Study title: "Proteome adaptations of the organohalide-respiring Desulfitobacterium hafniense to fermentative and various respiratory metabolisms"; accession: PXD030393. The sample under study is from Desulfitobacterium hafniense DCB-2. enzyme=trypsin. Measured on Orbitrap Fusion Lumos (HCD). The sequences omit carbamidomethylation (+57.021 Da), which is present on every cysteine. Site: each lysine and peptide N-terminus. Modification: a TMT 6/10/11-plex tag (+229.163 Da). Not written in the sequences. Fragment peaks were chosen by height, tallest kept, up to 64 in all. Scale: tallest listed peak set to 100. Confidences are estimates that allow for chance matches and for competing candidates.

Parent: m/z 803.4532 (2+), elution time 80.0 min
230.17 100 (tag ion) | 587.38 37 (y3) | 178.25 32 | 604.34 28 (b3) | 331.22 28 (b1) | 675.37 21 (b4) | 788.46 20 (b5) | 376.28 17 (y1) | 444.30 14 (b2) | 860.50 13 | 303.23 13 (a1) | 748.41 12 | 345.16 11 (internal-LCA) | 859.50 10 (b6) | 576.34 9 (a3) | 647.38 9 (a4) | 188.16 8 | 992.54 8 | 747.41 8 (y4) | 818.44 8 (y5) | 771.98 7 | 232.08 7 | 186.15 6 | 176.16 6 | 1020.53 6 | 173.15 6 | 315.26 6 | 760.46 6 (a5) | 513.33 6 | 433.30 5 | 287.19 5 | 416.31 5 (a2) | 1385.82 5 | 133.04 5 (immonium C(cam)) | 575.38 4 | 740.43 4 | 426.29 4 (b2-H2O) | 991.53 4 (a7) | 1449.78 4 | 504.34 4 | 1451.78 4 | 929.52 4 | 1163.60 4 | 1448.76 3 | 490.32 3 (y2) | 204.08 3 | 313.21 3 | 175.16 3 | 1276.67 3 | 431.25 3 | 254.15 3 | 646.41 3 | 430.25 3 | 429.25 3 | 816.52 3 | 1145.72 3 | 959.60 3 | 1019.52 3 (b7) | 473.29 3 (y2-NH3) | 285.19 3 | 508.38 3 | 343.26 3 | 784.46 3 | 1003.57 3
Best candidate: TLCALACPNK, very strong
Formula: C63[13C]8H122N16[15N]2O19S2
Calculated mass: 1604.8784 Da
Error: +8.4 ppm
Backbone bonds with an ion: 9 of 9
Peptide ends: one end was not made by the enzyme